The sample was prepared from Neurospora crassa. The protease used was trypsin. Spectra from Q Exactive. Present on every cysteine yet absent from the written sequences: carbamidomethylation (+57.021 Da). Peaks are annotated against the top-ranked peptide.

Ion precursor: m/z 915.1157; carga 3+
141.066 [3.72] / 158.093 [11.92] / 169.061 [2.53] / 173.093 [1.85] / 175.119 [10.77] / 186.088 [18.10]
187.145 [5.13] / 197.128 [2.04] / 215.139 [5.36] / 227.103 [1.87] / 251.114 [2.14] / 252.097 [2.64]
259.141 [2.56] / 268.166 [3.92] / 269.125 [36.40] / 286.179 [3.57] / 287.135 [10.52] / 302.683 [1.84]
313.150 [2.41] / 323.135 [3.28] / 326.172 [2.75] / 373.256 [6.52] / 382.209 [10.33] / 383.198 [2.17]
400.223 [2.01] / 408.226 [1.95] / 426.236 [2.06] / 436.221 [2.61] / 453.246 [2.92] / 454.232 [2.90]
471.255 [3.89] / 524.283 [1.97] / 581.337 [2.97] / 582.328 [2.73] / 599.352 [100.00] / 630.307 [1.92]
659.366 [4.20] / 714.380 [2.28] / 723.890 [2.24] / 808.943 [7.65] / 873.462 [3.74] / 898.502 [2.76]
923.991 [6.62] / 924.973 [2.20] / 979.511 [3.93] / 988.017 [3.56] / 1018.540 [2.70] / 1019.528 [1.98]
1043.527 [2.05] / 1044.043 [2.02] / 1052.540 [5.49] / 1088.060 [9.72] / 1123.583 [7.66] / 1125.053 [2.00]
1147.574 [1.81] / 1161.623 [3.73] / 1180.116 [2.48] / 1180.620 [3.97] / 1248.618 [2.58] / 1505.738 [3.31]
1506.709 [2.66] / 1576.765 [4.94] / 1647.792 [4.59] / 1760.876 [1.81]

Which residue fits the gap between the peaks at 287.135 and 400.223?
Here the gap is 113.088, a match for leucine or isoleucine (L/I) with its residue mass of 113.084.

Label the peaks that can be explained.
158.093	a2
169.061	b2-NH3
173.093	int AT
175.119	y1
186.088	b2
187.145	int TL-CO
197.128	int TL-H2O
215.139	int TL
227.103	int PE
259.141	a3
268.166	int ATL-H2O
269.125	b3-H2O
286.179	int ATL
287.135	b3
326.172	int IDP
373.256	y3
382.209	b4-H2O
383.198	b4-NH3
400.223	b4
453.246	b5-H2O
454.232	b5-NH3
471.255	b5
524.283	b6-H2O
581.337	y5-H2O
582.328	y5-NH3
599.352	y5
630.307	y11²⁺
659.366	y12-H3PO4²⁺
714.380	y6
723.890	y13-H3PO4²⁺
808.943	y15-H3PO4²⁺
873.462	y16-H3PO4²⁺
898.502	y8
923.991	y17-H3PO4²⁺
988.017	y18-H3PO4²⁺
1052.540	y19-H3PO4²⁺
1088.060	y20-H3PO4²⁺
1123.583	y21-H3PO4²⁺
1161.623	y11-H3PO4
1180.116	y22-H3PO4²⁺
1180.620	y22-H3PO4²⁺ M+1

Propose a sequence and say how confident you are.
- NATLAAEQTEGLERPPS[+79.9663]AIDPEVVR | 99%